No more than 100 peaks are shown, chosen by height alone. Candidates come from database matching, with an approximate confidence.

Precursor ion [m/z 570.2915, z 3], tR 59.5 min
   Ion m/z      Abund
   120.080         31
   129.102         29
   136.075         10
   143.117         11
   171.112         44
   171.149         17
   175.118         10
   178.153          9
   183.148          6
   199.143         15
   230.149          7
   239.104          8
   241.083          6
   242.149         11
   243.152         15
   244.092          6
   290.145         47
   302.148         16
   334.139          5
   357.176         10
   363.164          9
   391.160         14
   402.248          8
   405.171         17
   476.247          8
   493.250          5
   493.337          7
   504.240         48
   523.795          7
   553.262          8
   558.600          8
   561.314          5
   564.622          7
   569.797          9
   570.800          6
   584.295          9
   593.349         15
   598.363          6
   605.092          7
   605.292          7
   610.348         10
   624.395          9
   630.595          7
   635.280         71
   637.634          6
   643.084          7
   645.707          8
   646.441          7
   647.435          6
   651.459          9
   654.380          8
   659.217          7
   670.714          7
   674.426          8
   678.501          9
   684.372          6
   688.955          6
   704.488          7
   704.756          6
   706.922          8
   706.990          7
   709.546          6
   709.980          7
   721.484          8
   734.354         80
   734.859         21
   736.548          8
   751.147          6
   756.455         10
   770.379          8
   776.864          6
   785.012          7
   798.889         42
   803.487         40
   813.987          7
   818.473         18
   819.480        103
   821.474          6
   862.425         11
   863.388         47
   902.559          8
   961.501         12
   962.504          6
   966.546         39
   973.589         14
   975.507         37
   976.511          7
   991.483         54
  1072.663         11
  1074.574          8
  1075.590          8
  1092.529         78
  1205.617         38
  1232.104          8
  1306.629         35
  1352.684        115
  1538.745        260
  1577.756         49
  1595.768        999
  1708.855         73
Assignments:
y1+ +R	175.12
y2+ +D	290.15
y3+ +D	405.17
y5+ +MV	635.28
y6+ +V	734.35
y7+ +E	863.39
y8+ +K	991.48
y9+ +T	1092.53
y11+ +FL	1352.68
y13+ +AD	1538.75
y14+ +G	1595.77
b2+ +IG	171.11
b3+ +A	242.15
b4+ +D	357.18
b5+ +F	504.24
b9+	975.51
b10+ +V	1074.57
b11+ +M	1205.62
y14-H2O+	1577.76
a2+	143.12
a5+	476.25
parent+	1708.86
internal-TK	230.15
internal-GAD	244.09
internal-ADF	334.14
internal-GADF	391.16
immonium F	120.08
b9+ 13C	976.51
Best candidate: IGADFLTKEVMVDDR (99%)
PTMs: none
Formula: C74H121N19O25S
Precursor error: +1.5 ppm
Share of listed intensity explained: 72%
Protein's organism: Bos taurus

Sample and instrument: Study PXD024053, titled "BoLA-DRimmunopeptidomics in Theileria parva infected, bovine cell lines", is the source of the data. The sample was taken from Bos taurus. Digestion: none; peptides measured without protease treatment.